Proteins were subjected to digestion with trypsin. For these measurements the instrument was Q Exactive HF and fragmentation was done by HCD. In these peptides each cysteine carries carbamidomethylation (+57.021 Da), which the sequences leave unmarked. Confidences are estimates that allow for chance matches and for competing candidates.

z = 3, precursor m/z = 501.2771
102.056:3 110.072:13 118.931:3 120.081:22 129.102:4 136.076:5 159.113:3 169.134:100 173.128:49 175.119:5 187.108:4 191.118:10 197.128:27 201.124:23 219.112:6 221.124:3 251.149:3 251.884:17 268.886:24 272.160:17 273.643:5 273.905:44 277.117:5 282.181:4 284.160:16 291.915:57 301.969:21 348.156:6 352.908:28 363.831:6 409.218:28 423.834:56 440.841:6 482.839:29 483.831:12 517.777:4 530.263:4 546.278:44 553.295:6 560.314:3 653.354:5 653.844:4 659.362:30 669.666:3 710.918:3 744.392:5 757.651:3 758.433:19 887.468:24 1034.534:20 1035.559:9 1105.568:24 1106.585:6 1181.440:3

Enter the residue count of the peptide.
It contains 13 residues.

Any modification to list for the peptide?
No, none.

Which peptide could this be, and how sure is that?
PVSIAFEVIHSFR
Confidence in the match: 0.99

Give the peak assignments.
ion	m/z
a2	169.134
SI-28 internal	173.128
y4	546.278
y5	659.362
y3	409.218
b2	197.128
y7	887.468
y9	1105.568
SI internal	201.124
imm. F	120.081
y8	1034.534
y6	758.433
SIA internal	272.160
b3	284.160
imm. H	110.072
AF-28 internal	191.118
AFE internal	348.156
y9^2	553.295
AF internal	219.112
FE internal	277.117
b7	744.392
y1	175.119
y4^2	273.643
y11^2	653.354
VS internal	187.108
y8^2	517.777
VS-28 internal	159.113
imm. E	102.056
IH internal	251.149